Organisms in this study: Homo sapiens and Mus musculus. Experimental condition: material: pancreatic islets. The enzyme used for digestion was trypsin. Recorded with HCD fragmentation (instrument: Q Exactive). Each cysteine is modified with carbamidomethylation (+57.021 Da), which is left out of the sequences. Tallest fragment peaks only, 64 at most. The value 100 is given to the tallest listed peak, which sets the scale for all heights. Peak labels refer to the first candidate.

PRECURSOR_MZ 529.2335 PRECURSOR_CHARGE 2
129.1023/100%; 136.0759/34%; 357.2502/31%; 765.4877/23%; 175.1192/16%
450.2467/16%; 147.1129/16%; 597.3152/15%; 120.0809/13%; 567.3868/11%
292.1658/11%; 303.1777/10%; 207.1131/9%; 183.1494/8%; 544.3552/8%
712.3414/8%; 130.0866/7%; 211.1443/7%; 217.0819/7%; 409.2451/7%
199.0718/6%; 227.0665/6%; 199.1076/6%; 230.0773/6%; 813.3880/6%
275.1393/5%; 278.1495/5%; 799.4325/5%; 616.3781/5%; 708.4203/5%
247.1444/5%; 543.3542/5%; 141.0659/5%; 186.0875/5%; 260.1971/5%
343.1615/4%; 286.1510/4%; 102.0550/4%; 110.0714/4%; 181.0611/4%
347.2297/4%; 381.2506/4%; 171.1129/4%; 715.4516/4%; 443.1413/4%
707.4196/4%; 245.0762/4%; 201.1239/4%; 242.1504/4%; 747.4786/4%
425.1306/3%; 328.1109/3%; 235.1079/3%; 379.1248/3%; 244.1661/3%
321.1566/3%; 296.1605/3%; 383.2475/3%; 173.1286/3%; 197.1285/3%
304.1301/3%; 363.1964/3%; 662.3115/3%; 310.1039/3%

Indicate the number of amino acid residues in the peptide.
Its length is 8 residues.

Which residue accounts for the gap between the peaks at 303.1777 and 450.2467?
Subtraction gives 147.0690, which matches the residue mass of phenylalanine (F) (147.0684).

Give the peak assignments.
m/z 175.1192: y1
m/z 303.1777: y2
m/z 450.2467: y3
m/z 597.3152: y4
m/z 712.3414: y5
m/z 813.3880: y6
m/z 245.0762: b2
m/z 286.1510: y2-NH3
m/z 227.0665: b2-H2O
m/z 328.1109: b3-H2O
m/z 443.1413: b4-H2O
m/z 102.0550: a1
m/z 217.0819: a2
m/z 120.0809: imm. F

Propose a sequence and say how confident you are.
1) EDTDFFQR [near certain]

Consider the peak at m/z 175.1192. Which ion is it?
What appears at m/z 175.1192 is y1, namely the last residue (R), charge 1+.